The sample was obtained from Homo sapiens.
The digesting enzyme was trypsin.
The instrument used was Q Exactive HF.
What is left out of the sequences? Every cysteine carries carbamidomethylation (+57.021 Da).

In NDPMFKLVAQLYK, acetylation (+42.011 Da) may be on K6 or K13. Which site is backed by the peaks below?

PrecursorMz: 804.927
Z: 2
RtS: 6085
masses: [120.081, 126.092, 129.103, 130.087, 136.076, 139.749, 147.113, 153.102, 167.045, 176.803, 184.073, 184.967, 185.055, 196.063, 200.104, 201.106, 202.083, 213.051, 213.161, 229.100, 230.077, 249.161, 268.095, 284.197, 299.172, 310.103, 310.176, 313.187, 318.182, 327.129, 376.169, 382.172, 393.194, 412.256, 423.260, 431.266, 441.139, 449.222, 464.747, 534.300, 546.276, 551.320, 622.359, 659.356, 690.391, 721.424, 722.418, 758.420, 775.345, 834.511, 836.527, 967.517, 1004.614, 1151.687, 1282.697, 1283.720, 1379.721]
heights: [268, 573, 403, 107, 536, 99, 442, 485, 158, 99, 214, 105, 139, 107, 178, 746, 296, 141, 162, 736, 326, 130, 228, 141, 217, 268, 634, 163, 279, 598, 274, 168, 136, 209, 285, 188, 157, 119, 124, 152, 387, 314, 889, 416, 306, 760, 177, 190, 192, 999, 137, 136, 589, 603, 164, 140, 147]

Judged by y5 at 622.359, y6 at 721.424 and y7 at 834.511, the fit is to K6 and not to K13. The residue carrying it is K6: NDPMFK(+42.01)LVAQLYK.

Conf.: 99%
Explained peaks: 120.081 (immonium F); 126.092 (immonium K(ac)-NH3); 129.103 (y1-H2O); 130.087 (y1-NH3); 136.076 (immonium Y); 147.113 (y1); 200.104 (AQ internal); 201.106 (PM-CO internal); 202.083 (a2); 213.051 (b2-NH3); 213.161 (LV internal); 229.100 (PM internal); 230.077 (b2); 284.197 (K(+42.01)L internal); 299.172 (VAQ internal); 310.103 (b3-NH3); 310.176 (y2); 313.187 (AQL internal); 318.182 (FK(+42.01) internal); 327.129 (b3); 376.169 (PMF internal); 412.256 (LVAQ internal); 423.260 (y3); 431.266 (FK(+42.01)L internal); 441.139 (b4-NH3); 449.222 (MFK(+42.01) internal); 546.276 (PMFK(+42.01) internal); 551.320 (y4); 622.359 (y5); 659.356 (PMFK(+42.01)L internal); 690.391 (y11++); 721.424 (y6); 775.345 (b6); 834.511 (y7); 1004.614 (y8); 1151.687 (y9)